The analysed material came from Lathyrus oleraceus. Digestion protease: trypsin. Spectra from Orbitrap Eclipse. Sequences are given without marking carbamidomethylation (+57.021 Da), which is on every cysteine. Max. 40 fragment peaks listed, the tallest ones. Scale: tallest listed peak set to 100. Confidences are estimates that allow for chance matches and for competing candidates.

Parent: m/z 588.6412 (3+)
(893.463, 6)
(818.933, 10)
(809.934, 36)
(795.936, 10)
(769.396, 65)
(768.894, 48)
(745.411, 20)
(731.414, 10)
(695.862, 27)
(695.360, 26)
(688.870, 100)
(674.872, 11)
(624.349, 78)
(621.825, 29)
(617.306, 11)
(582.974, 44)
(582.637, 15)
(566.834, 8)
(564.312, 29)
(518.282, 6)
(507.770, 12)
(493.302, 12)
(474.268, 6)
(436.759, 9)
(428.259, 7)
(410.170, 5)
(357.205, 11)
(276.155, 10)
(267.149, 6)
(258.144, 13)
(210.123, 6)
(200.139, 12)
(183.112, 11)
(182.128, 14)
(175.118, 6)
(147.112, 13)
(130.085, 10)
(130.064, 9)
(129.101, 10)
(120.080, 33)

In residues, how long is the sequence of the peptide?
15 residues long.

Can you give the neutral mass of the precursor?
Evaluating 3 × (m/z − 1.00728) gives 1762.902 Da.

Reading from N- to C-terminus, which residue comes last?
The residue is arginine (R).

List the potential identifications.
QVFFDISVDREPVGR
ID confidence: secure
Next best: -

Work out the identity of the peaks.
{"120.080": "Imm-F", "175.118": "y1+", "200.139": "a2+", "210.123": "b2-H2O+", "357.205": "y6++", "410.170": "int. FFD", "428.259": "y4+", "507.770": "y9++", "564.312": "y10++", "582.637": "prec-H2O+++", "621.825": "y11++", "695.360": "y12++", "695.862": "y12++ 13C", "768.894": "y13++", "769.396": "y13++ 13C"}

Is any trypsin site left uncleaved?
Yes, 1; the enzyme did not cut after R10.